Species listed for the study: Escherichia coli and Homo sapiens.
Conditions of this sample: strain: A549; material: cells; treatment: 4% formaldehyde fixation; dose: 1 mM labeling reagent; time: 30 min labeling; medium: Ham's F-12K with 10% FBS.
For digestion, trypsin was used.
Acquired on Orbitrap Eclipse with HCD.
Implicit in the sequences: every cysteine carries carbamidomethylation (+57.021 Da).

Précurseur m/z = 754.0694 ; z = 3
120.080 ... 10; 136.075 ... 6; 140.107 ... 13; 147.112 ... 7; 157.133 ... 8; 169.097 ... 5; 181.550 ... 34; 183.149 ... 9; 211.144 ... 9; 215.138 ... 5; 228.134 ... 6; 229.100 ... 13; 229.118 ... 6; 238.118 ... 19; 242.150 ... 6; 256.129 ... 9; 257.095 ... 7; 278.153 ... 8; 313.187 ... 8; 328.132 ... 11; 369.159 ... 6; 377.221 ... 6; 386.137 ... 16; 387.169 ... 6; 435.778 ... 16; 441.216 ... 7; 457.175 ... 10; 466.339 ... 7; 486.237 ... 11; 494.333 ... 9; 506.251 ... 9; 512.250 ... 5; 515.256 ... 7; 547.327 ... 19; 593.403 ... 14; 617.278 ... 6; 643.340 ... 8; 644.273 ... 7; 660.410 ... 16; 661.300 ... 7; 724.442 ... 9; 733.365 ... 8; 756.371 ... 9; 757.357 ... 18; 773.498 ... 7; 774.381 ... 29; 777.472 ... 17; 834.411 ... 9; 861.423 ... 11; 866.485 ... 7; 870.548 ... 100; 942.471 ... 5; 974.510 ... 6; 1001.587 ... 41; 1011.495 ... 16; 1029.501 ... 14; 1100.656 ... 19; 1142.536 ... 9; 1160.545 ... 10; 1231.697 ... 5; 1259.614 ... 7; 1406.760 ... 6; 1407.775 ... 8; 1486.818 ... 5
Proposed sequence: MSANSGLLPASMVMPLLGLVMK [high]
Mass error: +0.0 ppm | Share of listed intensity explained: 64% | Bonds covered: 13 of 21 | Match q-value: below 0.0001 | Neutral mass: 2259.186 Da
Annotated peaks: y1 147.112 | internal PA 169.097 | internal LP-28 183.149 | internal LP 211.144 | internal MP 229.100 | internal PAS-18 238.118 | internal PAS 256.129 | y2 278.153 | y3 377.221 | internal PASM 387.169 | y8^2 435.778 | internal PASMV 486.237 | internal PLLGL 494.333 | y5 547.327 | internal PLLGLV 593.403 | internal PASMVM 617.278 | b7-17 644.273 | y6 660.410 | b7 661.300 | b8-18 756.371 | b8-17 757.357 | y7 773.498 | b8 774.381 | y8 870.548 | b10 942.471 | y9 1001.587 | b11-18 1011.495 | b11 1029.501 | y10 1100.656 | b12-18 1142.536 | b12 1160.545 | y11 1231.697 | b13 1259.614 | y14 1486.818